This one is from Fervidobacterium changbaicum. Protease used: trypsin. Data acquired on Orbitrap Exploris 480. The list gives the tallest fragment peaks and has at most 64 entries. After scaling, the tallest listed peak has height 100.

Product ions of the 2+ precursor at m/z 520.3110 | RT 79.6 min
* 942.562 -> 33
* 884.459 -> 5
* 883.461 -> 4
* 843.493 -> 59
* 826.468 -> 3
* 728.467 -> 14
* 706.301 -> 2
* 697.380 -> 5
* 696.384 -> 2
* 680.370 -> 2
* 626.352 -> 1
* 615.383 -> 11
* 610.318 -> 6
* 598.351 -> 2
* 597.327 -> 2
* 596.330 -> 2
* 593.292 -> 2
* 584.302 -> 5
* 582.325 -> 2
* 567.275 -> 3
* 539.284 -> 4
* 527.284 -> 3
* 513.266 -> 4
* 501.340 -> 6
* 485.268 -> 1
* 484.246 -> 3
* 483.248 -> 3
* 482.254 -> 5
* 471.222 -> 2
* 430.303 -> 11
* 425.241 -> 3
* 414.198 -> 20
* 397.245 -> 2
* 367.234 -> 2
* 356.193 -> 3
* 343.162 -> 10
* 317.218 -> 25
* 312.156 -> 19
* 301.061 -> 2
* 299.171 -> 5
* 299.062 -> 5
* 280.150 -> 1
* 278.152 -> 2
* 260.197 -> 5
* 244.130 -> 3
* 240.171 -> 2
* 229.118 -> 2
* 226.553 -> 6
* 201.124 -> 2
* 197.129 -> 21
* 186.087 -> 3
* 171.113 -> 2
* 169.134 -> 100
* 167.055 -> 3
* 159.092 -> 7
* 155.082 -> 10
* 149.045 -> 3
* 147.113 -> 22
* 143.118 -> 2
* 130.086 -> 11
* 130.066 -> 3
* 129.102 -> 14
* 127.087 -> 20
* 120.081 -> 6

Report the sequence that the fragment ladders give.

Precursor at m/z 520.3110 and 2+, hence neutral mass 1038.607 Da.

y series read C-terminus first; origin at water plus a proton (19.018):
y1 147.113: +128.095 = K
y2 260.197: +113.084 = L/I
y3 317.218: +57.021 = G
y4 430.303: +113.085 = L/I
y5 501.340: +71.037 = A
y6 615.383: +114.043 = N
y7 728.467: +113.084 = L/I
y8 843.493: +115.026 = D
y9 942.562: +99.069 = V
The last y ion falls 97.05 short of MH+, which corresponds to P

For the b series, read from the N-terminus and start from a proton (1.007):
b2 197.129: +196.122 = a gap that may be P + V (this step gives no order)
b3 312.156: +115.027 = D
b4 425.241: +113.085 = L/I
b5 539.284: +114.043 = N
b6 610.318: +71.034 = A

Sequence matched: PVDLNAIGLK (theoretical mass 1038.607 Da). Note that the steps do not separate L from I.

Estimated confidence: 99%
Assignments: 147.113: y(1) | 260.197: y(2) | 317.218: y(3) | 430.303: y(4) | 501.340: y(5) | 615.383: y(6) | 728.467: y(7) | 843.493: y(8) | 942.562: y(9) | 197.129: b(2) | 312.156: b(3) | 425.241: b(4) | 539.284: b(5) | 610.318: b(6) | 129.102: y(1)-H2O | 130.086: y(1)-NH3 | 598.351: y(6)-NH3 | 826.468: y(8)-NH3 | 593.292: b(6)-NH3 | 169.134: a(2) | 397.245: a(4) | 582.325: a(6) | 143.118: internal-IG-CO | 171.113: internal-IG | 186.087: internal-NA | 201.124: internal-DL-CO | 229.118: internal-DL | 299.171: internal-LNA | 343.162: internal-DLN | 356.193: internal-NAIG | 414.198: internal-DLNA